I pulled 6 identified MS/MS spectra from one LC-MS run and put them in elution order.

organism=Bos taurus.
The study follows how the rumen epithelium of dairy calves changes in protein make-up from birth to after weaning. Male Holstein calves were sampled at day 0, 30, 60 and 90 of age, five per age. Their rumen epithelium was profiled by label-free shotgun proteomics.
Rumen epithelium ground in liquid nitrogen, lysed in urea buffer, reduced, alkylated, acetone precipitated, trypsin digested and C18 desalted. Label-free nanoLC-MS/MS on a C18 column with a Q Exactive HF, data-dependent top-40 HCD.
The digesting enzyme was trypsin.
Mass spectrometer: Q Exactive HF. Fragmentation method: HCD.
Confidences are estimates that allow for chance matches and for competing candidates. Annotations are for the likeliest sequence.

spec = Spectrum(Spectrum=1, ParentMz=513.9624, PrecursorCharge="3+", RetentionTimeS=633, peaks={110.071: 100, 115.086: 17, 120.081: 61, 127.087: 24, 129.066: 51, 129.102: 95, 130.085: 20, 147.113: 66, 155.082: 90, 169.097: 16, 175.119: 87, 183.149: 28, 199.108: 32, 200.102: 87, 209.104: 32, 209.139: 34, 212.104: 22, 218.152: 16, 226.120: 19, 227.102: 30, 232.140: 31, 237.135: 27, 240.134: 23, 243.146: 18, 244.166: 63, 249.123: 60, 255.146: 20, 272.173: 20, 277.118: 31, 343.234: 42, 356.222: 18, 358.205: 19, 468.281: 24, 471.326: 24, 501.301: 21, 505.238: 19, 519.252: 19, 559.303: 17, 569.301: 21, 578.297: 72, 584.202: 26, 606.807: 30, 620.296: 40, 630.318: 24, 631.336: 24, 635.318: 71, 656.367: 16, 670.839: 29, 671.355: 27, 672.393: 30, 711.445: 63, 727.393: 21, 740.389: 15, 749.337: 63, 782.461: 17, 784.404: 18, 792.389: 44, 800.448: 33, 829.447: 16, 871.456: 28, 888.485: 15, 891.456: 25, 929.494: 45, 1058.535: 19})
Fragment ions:
y(1) +K 147.113
y(2) +P 244.166
y(4) +KE 501.301
y(6) +PI 711.445
y(6)++ 356.222
b(8) 829.447
y(1)-H2O 129.102
y(1)-NH3 130.085
b(7)-H2O 740.389
Proposed peptide: KVVSQESAPIKEPK (good)
Mods: none
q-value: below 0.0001
Residues whose order the peaks leave open: K1-A8, P9-I10, K11-E12

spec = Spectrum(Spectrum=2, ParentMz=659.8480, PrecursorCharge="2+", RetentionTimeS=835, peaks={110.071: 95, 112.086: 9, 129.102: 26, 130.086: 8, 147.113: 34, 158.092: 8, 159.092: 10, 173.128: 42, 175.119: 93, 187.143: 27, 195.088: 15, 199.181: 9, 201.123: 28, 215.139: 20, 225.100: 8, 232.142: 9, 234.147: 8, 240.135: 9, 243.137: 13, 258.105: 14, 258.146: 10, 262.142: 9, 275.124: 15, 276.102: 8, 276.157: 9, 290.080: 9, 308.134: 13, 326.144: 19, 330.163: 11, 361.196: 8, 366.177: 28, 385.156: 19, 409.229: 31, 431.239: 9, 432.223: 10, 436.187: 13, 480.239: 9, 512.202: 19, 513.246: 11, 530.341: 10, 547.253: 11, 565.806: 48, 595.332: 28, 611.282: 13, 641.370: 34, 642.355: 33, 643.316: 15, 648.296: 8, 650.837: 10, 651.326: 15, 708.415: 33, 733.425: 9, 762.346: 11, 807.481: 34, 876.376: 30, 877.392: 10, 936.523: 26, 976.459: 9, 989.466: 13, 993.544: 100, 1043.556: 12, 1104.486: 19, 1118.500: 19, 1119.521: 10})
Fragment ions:
y(1) +R 175.119
y(3) +PH 409.229
y(5) +SV 595.332
y(6) +I 708.415
y(7) +V 807.481
y(8) +E 936.523
y(9) +G 993.544
y(10)++ +H 565.806
b(3) +TSH 326.144
b(6) +GEV 611.282
y(1)-NH3 158.092
b(3)-H2O 308.134
precursor-H2O++ 650.837
precursor-NH3++ 651.326
int(IS-CO) 173.128
int(HG) 195.088
int(IS) 201.123
immonium H 110.071
immonium R-NH3 112.086
Proposed peptide: TSHGEVISVPHR (firm)
Mods: none
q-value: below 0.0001
Residues whose order the peaks leave open: T1-S2, S8-V9, P10-H11

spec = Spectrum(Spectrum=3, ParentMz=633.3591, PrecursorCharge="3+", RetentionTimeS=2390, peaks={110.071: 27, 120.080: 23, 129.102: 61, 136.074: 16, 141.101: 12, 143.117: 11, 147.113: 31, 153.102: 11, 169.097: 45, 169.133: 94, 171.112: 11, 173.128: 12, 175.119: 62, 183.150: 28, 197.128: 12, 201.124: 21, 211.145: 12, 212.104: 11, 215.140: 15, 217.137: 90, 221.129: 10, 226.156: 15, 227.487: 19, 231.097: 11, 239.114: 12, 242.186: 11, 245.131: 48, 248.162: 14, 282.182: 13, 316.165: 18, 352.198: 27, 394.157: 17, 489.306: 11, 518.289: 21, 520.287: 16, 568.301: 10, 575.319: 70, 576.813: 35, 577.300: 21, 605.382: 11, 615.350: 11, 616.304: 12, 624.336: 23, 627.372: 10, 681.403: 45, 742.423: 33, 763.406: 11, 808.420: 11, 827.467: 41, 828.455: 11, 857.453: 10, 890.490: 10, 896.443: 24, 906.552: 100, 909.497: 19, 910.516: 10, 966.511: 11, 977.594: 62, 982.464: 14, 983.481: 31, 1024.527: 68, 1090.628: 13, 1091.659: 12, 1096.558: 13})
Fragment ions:
y(1) +R 175.119
y(6) 681.403
y(8) +PK 906.552
y(9) +A 977.594
y(9)++ 489.306
y(11)++ +YI 627.372
y(13)++ +TE 742.423
y(15)++ +AV 827.467
b(2) +LM 245.131
b(3) +A 316.165
a(2) 217.137
int(IAP) 282.182
immonium Y 136.074
Proposed peptide: LMAVTEYIAPKPVVNPR (firm)
Mods: none
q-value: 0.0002
Residues whose order the peaks leave open: L1-M2, T5-E6, Y7-I8, P10-K11, P12-P16

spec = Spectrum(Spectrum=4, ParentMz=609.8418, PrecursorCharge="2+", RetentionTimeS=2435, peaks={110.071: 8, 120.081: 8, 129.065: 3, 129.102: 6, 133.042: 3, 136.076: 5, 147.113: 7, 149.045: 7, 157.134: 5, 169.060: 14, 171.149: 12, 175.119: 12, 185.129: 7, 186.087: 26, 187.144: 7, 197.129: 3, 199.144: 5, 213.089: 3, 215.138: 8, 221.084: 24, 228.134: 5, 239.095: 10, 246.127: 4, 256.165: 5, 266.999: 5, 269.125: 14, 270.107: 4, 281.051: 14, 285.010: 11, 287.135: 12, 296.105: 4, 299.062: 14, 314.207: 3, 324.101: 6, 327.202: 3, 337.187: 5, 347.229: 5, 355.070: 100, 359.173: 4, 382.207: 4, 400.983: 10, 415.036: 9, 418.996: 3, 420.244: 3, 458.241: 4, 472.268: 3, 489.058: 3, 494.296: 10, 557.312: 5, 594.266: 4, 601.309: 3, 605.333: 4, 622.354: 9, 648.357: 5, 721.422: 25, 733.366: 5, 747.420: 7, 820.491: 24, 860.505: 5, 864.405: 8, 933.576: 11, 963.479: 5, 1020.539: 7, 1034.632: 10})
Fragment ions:
y(1) +K 147.113
y(4) +VSS 420.244
y(6) +LD 648.357
y(7) +V 747.420
y(8) +L 860.505
y(9) +C(cam) 1020.539
b(2) +VV 199.144
b(3) +C(cam) 359.173
y(1)-H2O 129.102
a(2) 171.149
immonium C(cam) 133.042
Proposed peptide: VVC(cam)LVLDVSSK (good)
Mods: carbamidomethylation on C3
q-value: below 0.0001
Residues whose order the peaks leave open: L6-D7, V8-S10

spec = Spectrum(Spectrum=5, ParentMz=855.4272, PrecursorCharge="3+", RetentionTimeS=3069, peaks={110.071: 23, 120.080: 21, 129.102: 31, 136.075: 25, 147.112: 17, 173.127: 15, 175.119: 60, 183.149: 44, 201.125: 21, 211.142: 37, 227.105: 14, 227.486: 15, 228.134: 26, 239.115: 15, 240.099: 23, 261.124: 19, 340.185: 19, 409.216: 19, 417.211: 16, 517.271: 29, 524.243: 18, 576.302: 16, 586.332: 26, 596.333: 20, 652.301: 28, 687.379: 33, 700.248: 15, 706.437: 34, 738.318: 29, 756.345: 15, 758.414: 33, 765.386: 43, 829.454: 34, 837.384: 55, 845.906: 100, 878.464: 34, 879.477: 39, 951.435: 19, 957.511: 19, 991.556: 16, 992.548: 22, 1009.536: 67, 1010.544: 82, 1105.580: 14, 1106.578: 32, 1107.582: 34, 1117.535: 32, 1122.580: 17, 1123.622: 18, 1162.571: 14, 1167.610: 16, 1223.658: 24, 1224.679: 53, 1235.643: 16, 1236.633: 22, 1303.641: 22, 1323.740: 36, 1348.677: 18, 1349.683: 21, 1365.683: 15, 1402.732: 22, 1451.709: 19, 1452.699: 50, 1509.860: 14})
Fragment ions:
y(1) +R 175.119
y(5) 517.271
y(7) +GL 687.379
y(8) +A 758.414
y(9) +A 829.454
y(10) +Q 957.511
y(11) +C(cam) 1117.535
y(13) +SV 1303.641
b(2) +LN 228.134
b(11) 1162.571
b(13) +VS 1348.677
immonium F 120.080
b(13) 13C 1349.683
Proposed peptide: LNFSTPTSSNIVSVC(cam)QAAGLGAVDR (good)
Mods: carbamidomethylation on C15
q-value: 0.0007
Residues whose order the peaks leave open: L1-N2, F3-I11, G19-L20, G21-D24
Looks chimeric with: QQSEEDLLLQDFSR/2 at m/z 854.41, with y(3) 409.216, y(4) 524.243, y(5) 652.301, y(6) 765.386, y(8) 991.556, y(9) 1106.578, y(12) 1451.709

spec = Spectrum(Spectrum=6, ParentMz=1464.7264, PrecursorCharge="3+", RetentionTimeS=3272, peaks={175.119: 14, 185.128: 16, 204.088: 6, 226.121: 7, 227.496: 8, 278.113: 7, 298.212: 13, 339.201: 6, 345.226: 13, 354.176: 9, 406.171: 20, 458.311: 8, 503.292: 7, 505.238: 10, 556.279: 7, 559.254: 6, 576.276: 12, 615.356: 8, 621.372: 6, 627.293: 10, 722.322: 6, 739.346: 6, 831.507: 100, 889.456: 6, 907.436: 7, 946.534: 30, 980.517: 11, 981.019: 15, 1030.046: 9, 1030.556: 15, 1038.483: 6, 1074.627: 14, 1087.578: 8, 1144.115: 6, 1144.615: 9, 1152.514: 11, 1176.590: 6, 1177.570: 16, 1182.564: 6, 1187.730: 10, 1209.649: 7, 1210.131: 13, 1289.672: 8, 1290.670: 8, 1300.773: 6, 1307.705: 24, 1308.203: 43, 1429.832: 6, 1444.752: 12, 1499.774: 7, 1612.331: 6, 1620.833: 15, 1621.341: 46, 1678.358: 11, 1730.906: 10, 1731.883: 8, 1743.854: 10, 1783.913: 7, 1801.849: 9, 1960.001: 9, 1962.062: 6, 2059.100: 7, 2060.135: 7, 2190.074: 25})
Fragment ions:
y(1) +R 175.119
y(3) +GL 345.226
y(4) +I 458.311
y(5) +Y 621.372
y(7) +PL 831.507
y(8) +D 946.534
y(9) +K 1074.627
y(10) +L 1187.730
y(11) +L 1300.773
y(12) +E 1429.832
y(17) 1960.001
y(17)++ 980.517
y(18) +V 2059.100
y(18)++ 1030.046
y(19)++ +D 1087.578
y(20)++ +L 1144.115
y(21)++ +M 1209.649
y(23)++ +PV 1307.705
y(28)++ 1620.833
b(2) +LA 185.128
b(3) +L 298.212
b(9) 907.436
b(10) +M 1038.483
b(11) +N 1152.514
y(26)-NH3++ 1499.774
y(28)-NH3++ 1612.331
b(6)-H2O 615.356
int(PQQ) 354.176
int(PVMLD) 556.279
int(PQQC(cam)L) 627.293
y(17)++ 13C 981.019
y(18)++ 13C 1030.556
y(20)++ 13C 1144.615
y(23)++ 13C 1308.203
y(28)++ 13C 1621.341
Proposed peptide: LALYTAC(cam)GGMNPQQC(cam)LPVMLDVGTENEELLKDPLYIGLR (firm)
Mods: carbamidomethylation on C7 and carbamidomethylation on C15
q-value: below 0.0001
Residues whose order the peaks leave open: L1-A2, Y4-G9, P12-L16, P17-V18, G23-E27, P33-L34, G37-L38